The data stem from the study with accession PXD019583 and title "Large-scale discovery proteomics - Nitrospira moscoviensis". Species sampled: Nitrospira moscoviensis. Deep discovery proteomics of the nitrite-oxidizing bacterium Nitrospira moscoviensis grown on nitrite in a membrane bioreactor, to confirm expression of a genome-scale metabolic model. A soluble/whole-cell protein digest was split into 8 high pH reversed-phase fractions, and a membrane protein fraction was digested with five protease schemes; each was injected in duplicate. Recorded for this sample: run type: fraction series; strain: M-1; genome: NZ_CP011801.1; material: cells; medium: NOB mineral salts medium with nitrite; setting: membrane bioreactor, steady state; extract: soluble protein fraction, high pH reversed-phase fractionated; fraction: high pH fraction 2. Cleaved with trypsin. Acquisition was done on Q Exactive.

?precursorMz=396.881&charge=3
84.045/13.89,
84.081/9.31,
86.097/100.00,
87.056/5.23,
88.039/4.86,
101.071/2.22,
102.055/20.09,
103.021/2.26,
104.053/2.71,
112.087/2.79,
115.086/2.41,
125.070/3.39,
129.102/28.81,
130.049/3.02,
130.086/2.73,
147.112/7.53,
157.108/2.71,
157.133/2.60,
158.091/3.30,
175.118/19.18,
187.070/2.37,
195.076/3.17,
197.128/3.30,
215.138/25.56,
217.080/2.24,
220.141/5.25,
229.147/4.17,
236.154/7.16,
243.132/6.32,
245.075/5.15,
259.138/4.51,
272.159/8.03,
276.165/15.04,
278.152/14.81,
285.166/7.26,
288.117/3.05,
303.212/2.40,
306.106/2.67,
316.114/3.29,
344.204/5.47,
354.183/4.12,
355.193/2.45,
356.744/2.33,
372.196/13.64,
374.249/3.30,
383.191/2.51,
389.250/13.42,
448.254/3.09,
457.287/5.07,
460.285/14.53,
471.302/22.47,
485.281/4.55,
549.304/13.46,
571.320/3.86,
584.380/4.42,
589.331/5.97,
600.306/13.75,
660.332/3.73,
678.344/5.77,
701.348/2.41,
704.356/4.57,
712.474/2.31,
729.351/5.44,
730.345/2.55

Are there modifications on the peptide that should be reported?
No, there is none to report.

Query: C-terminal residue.
R (arginine).

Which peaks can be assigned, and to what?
{"y1": 175.118, "y2": 276.165, "y3": 389.250, "y4": 460.285, "y5": 589.331, "y6": 704.356, "b2": 285.166, "b3": 372.196, "b4": 485.281, "b5": 600.306, "b6": 729.351, "y1-H2O": 157.108, "y1-NH3": 158.091, "y2-NH3": 259.138, "y5-H2O": 571.320, "b3-H2O": 354.183, "a3": 344.204, "a4": 457.287, "internal LT-H2O": 197.128, "internal LT": 215.138, "internal DE-CO": 217.080, "internal DE": 245.075, "internal DEA": 316.114, "immonium E-H2O": 84.045, "immonium L/I": 86.097, "immonium D": 88.039, "immonium Q": 101.071, "immonium E": 102.055, "immonium R-NH3": 112.087}

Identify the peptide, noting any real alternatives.
RQSIDEALTR
Match confidence: very high, 99%

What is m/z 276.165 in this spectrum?
m/z 276.165, ion y2, the last 2 residues (TR), charge 1+.